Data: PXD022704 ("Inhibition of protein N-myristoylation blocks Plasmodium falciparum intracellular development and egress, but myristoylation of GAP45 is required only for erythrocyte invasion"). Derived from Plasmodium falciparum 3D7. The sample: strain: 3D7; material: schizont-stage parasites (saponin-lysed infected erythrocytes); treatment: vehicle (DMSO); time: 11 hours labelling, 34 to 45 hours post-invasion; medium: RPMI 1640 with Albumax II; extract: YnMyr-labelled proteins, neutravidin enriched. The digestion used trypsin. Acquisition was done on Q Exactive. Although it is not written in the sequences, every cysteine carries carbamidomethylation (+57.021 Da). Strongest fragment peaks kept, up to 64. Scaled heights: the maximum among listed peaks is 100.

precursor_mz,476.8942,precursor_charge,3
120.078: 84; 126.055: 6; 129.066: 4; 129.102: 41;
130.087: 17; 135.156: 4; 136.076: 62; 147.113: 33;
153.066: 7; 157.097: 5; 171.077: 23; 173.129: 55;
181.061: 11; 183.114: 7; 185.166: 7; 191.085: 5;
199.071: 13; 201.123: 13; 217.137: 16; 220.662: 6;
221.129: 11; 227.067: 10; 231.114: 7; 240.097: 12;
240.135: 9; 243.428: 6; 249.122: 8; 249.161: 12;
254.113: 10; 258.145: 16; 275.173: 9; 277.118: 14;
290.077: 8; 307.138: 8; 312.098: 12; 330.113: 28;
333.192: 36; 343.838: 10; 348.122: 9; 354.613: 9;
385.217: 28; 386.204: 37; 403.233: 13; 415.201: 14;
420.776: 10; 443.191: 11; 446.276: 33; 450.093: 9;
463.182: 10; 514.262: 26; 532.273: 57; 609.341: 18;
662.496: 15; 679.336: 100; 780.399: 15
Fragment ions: 147.11 is y1; 275.17 is y2; 403.23 is y3; 532.27 is y4; 679.34 is y5; 780.40 is y6; 348.12 is b3; 129.10 is y1-H2O; 130.09 is y1-NH3; 258.15 is y2-NH3; 385.22 is y3-H2O; 386.20 is y3-NH3; 514.26 is y4-H2O; 199.07 is b2-H2O; 330.11 is b3-H2O; 443.19 is b4-H2O
ID: ESMISTTFEQQK (confident)
Modifications: none | Calculated monoisotopic mass: 1427.6602 Da | Error: +0.4 ppm | Backbone bonds with an ion: 7 of 11 | From protein: Rhoptry-associated protein 1 (PF3D7_1410400, Q8ILZ1) | Location: 377-388 | Species: Plasmodium falciparum | Observed mass: 1427.661 Da | Residues the ladder does not order: E1-M3, I4-T6